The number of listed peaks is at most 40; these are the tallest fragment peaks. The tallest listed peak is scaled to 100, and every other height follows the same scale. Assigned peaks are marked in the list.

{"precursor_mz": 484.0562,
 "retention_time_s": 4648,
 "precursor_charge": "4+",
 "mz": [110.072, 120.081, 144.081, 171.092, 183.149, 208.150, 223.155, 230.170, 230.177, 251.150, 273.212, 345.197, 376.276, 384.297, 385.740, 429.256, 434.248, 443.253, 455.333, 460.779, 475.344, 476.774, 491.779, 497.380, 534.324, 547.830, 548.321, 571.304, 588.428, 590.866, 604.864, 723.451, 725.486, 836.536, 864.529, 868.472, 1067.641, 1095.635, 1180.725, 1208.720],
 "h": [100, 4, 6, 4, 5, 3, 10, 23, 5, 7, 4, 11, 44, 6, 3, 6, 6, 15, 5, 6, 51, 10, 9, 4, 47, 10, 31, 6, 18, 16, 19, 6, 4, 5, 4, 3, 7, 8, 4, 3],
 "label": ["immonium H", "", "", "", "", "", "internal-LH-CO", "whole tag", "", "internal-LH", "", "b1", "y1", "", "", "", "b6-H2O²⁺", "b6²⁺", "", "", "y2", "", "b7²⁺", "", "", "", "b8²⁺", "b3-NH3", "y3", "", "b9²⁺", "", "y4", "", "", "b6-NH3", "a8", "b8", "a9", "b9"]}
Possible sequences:
#1 (tmt)-DSRPLSPILHIVK(tmt), 99%
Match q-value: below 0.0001
Taxon: Homo sapiens
Order not fixed by the main ion series: S2-S6

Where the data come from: The sample under study is from Homo sapiens. Experimental condition: run type: fraction series; material: cells; fraction: 7. Peptides were produced with trypsin as the protease. Instrument = Q Exactive HF; fragmentation = HCD.